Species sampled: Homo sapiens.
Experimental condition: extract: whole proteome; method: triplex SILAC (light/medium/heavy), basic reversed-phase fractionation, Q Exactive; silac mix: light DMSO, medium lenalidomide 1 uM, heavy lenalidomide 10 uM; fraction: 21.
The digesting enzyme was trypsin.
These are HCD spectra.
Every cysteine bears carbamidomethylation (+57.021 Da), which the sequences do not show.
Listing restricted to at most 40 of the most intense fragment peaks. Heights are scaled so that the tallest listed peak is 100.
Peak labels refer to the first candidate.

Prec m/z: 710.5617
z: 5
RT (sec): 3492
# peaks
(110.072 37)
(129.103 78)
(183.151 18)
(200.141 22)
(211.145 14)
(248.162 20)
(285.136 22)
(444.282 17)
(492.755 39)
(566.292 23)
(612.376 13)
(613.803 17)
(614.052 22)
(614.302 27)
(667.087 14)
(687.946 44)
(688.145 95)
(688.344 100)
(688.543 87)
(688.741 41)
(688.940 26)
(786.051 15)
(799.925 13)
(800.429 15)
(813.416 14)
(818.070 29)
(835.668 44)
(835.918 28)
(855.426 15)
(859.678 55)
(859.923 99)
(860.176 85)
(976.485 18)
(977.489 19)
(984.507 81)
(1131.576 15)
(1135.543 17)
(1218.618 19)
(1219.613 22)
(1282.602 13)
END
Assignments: 248.162 (y2 +TK); 444.282 (y4 +PV); 984.507 (y9); 492.755 (y9++); 1131.576 (y10 +F); 566.292 (y10++); 799.925 (y14++); 687.946 (y30^5); 211.145 (b2 +LP); 129.103 (y1-H2O); 183.151 (a2); 110.072 (immonium H); 688.145 (y30^5 M+1); 688.344 (y30^5 M+2); 688.543 (y30^5 M+3); 800.429 (y14++ M+1)
Call: LPEGRFDAPEDSHLEKEPLEKFPDDVNPVTK
Posterior probability: 60%
Could also be: another sequence or form (40%)